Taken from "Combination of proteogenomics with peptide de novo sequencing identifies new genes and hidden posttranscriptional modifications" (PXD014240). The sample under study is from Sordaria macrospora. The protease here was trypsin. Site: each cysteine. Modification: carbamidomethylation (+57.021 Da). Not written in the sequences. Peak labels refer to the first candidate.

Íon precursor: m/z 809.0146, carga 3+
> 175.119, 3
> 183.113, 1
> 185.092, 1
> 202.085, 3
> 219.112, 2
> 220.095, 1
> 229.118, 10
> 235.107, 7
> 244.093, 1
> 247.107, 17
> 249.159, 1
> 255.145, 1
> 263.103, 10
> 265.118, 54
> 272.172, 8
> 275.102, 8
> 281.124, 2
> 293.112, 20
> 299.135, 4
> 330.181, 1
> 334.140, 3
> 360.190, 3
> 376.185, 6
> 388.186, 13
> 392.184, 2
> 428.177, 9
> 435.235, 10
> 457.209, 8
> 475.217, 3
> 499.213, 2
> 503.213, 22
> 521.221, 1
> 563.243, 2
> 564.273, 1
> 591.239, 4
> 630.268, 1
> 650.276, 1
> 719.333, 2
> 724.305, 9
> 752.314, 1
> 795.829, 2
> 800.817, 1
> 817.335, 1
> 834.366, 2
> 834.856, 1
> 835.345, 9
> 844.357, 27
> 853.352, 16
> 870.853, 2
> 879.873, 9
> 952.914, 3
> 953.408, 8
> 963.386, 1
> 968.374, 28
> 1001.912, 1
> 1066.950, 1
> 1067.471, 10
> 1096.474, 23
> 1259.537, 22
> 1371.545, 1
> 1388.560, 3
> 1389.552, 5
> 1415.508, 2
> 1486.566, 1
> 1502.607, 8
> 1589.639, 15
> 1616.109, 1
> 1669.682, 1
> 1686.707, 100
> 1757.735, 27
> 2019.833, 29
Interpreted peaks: 175.119 -> y1, 272.172 -> y2, 435.235 -> y3, 564.273 -> y4, 724.305 -> y5, 853.352 -> y6, 968.374 -> y7, 1096.474 -> y8, 1259.537 -> y9, 630.268 -> y9(2+), 1388.560 -> y10, 1502.607 -> y11, 1589.639 -> y12, 1686.707 -> y13, 1757.735 -> y14, 952.914 -> y15(2+), 2019.833 -> y16, 1066.950 -> y17(2+), 293.112 -> b2, 521.221 -> b4, 255.145 -> y2-NH3, 835.345 -> y6-H2O, 1371.545 -> y10-NH3, 1669.682 -> y13-NH3, 834.856 -> y13-H2O(2+), 870.853 -> y14-NH3(2+), 1001.912 -> y16-NH3(2+), 275.102 -> b2-H2O, 388.186 -> b3-H2O, 503.213 -> b4-H2O, 650.276 -> b5-H2O, 265.118 -> a2, 185.092 -> PS internal, 219.112 -> FA internal, 229.118 -> LD internal, 235.107 -> DF-CO internal, 244.093 -> NE internal, 263.103 -> DF internal, 281.124 -> PSN-H2O internal, 299.135 -> PSN internal, 334.140 -> DFA internal, 376.185 -> LDF internal, 428.177 -> PSNE internal, 591.239 -> PSNEY internal, 719.333 -> PSNEYK internal
Possible sequences:
#1 EYLDFAPSNEYKDECEYPR	very strong, 99%
Modifications: only the fixed ones; Chemical formula: C107H149N25O38S; Error: +0.1 ppm; Explained intensity: 81%; Backbone bonds with an ion: 17 of 18; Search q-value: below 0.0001; Protein: alpha-1,3-glucan synthase (SMACR_05986, A0A8S8ZUS7); Taxon: Sordaria macrospora; Precursor neutral mass: 2424.022 Da